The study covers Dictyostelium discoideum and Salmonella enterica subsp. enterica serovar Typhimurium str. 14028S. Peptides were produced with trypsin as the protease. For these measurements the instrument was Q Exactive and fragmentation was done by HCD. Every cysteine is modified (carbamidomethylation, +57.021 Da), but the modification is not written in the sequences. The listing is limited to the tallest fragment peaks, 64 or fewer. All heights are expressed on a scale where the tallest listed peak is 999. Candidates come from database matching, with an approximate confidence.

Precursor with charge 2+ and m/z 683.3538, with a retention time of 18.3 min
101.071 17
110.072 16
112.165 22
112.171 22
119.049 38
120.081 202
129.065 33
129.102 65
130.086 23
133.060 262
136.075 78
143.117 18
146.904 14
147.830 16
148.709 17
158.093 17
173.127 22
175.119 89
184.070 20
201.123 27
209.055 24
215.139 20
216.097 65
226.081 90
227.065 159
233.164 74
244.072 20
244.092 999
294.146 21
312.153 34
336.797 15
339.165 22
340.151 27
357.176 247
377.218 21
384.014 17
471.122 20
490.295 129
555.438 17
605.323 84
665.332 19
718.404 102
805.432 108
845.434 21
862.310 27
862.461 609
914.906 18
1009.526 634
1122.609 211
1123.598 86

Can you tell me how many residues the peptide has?
Residue count: 12.

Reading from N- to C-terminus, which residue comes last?
R, arginine.

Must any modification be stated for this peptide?
None.

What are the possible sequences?
DQLFGSLDLTTR
Conf.: very high

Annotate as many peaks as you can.
244.092 is b2, 1009.526 is y9, 862.461 is y8, 357.176 is b3, 1122.609 is y10, 120.081 is imm(F), 227.065 is b2-17, 490.295 is y4, 805.432 is y7, 718.404 is y6, 226.081 is b2-18, 175.119 is y1, 605.323 is y5, 216.097 is a2, 340.151 is b3-17, 201.123 is internal SL, 339.165 is b3-18, 173.127 is internal SL-28, 377.218 is y3, 845.434 is y8-17, 215.139 is internal LT, 158.093 is y1-17, 101.071 is imm(Q)